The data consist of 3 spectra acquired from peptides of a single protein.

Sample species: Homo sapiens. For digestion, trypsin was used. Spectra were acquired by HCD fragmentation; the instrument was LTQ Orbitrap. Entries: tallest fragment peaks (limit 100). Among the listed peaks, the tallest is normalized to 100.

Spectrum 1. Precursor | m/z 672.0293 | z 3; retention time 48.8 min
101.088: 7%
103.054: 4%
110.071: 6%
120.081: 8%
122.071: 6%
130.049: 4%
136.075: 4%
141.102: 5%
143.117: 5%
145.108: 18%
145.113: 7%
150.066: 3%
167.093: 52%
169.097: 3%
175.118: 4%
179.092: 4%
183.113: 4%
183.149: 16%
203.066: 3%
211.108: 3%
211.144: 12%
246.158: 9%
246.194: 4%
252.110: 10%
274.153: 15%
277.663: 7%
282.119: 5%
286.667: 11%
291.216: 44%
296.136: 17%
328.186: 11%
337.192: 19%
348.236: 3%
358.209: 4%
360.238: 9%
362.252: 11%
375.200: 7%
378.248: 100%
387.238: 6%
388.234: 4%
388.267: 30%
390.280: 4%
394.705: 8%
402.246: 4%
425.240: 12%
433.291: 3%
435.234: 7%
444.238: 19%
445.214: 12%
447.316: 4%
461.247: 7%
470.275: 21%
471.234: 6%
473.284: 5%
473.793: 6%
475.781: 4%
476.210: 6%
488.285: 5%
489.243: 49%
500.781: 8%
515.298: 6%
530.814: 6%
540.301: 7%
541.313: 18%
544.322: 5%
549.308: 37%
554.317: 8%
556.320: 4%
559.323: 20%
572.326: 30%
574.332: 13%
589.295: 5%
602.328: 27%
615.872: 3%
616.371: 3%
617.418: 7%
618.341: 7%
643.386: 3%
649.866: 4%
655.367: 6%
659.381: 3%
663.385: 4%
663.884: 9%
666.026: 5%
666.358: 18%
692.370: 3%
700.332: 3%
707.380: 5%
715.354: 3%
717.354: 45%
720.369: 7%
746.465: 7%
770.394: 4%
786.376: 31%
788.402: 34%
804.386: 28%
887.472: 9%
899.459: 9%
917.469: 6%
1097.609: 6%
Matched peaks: 291.216 is y1 +K(itraq4) | 378.248 is y2 +S | 572.326 is y3 +H(cam) | 286.667 is y3²⁺ | 337.192 is y4²⁺ +T | 788.402 is y5 +D | 394.705 is y5²⁺ | 887.472 is y6 +V | 444.238 is y6²⁺ | 500.781 is y7²⁺ +L | 1097.609 is y8 +P | 549.308 is y8²⁺ | 274.153 is b1 +(itraq4)-E | 375.200 is b2 +T | 489.243 is b3 +N | 602.328 is b4 +L | 717.354 is b5 +D | 804.386 is b6 +S | 917.469 is b7 +L | 360.238 is y2-H2O | 554.317 is y3-H2O | 277.663 is y3-H2O²⁺ | 655.367 is y4-H2O | 328.186 is y4-H2O²⁺ | 770.394 is y5-H2O | 435.234 is y6-H2O²⁺ | 540.301 is y8-H2O²⁺ | 471.234 is b3-H2O | 700.332 is b5-NH3 | 786.376 is b6-H2O | 899.459 is b7-H2O | 246.158 is a1 | 461.247 is a3 | 574.332 is a4 | 666.026 is precursor-H2O³⁺ | 666.358 is precursor-NH3³⁺ | 183.149 is int(LP-CO) | 203.066 is int(DS) | 211.144 is int(LP) | 282.119 is int(H(cam)S) | 296.136 is int(TH(cam)) | 425.240 is int(PLVD) | 720.369 is int(PLVDTH(cam)) | 110.071 is immonium H | 145.108 is whole tag
Best hit: (itraq4)-ETNLDSLPLVDTH(cam)SK(itraq4) [0.90]

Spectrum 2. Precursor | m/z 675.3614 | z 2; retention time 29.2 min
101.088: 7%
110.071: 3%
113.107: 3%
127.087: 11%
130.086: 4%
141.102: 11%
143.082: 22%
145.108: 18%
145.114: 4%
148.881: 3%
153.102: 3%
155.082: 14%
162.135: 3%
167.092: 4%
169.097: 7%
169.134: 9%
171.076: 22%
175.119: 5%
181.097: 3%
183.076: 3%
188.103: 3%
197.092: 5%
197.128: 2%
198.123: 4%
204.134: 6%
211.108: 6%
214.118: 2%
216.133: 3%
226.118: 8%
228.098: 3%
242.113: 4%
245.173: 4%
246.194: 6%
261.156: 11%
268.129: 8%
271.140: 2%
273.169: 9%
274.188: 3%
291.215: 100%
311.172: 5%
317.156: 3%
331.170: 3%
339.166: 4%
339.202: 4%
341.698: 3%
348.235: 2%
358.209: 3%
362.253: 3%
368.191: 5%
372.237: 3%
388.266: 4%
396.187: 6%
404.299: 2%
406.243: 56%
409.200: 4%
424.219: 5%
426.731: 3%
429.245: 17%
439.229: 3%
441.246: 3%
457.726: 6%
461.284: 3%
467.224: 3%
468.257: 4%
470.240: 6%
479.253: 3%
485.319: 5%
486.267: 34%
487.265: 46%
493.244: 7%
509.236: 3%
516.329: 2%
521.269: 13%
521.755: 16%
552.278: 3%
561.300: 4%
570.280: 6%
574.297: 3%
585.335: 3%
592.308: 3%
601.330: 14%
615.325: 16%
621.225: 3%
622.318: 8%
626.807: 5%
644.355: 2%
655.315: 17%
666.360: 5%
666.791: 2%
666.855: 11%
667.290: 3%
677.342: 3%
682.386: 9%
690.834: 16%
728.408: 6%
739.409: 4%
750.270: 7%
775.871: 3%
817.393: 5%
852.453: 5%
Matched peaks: 291.215 is y1 +K(itraq4) | 406.243 is y2 +D | 521.269 is y3 +N(deam) | 622.318 is y4 +T | 273.169 is b1 +(itraq4)-Q | 372.237 is b2 +V | 487.265 is b3 +D | 615.325 is b4 +Q | 728.408 is b5 +L | 274.188 is y1-NH3 | 470.240 is b3-NH3 | 245.173 is a1 | 666.360 is precursor-H2O²⁺ | 666.855 is precursor-NH3²⁺ | 145.108 is whole tag
Best hit: (itraq4)-QVDQLTN(deam)DK(itraq4) [0.99]

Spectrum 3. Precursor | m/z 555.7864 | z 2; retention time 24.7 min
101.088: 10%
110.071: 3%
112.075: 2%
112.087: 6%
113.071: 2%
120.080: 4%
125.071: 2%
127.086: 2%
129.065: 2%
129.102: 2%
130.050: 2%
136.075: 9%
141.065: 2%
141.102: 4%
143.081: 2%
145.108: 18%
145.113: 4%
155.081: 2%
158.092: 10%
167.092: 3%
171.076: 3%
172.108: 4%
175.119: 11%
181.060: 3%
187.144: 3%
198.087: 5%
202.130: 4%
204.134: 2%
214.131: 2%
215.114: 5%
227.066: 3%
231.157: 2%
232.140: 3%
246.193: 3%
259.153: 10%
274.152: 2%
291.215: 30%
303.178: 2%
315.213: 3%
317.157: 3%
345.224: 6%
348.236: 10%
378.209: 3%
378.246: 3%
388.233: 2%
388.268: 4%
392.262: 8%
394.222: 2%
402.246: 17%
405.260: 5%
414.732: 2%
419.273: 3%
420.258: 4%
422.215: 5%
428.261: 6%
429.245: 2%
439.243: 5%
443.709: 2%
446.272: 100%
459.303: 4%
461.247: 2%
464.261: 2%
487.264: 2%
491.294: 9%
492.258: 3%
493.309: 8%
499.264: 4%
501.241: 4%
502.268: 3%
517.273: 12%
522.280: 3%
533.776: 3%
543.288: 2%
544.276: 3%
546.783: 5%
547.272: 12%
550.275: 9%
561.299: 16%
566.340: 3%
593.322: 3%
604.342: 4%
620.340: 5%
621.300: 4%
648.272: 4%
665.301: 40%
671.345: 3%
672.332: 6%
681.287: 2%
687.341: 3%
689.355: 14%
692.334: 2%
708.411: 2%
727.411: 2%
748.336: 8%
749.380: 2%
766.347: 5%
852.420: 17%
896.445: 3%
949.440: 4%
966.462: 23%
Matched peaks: 175.119 is y1 +R | 232.140 is y2 +G | 345.224 is y3 +I | 446.272 is y4 +T | 561.299 is y5 +D | 689.355 is y6 +Q | 852.420 is y7 +Y | 259.153 is b1 +(itraq4)-N | 422.215 is b2 +Y | 550.275 is b3 +Q | 665.301 is b4 +D | 766.347 is b5 +T | 158.092 is y1-NH3 | 214.131 is y2-H2O | 215.114 is y2-NH3 | 428.261 is y4-H2O | 429.245 is y4-NH3 | 543.288 is y5-H2O | 544.276 is y5-NH3 | 671.345 is y6-H2O | 672.332 is y6-NH3 | 648.272 is b4-NH3 | 748.336 is b5-H2O | 231.157 is a1 | 394.222 is a2 | 522.280 is a3 | 546.783 is precursor-H2O²⁺ | 547.272 is precursor-NH3²⁺ | 112.087 is immonium R-NH3 | 136.075 is immonium Y | 145.108 is whole tag
Best hit: (itraq4)-NYQDTIGR [0.99]

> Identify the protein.
Vimentin (VIM, P08670).

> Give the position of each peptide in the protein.
QVDQLTNDK (160-168), NYQDTIGR (357-364), ETNLDSLPLVDTHSK (425-439).

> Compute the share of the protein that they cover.
Coverage 7% (32/466 residues).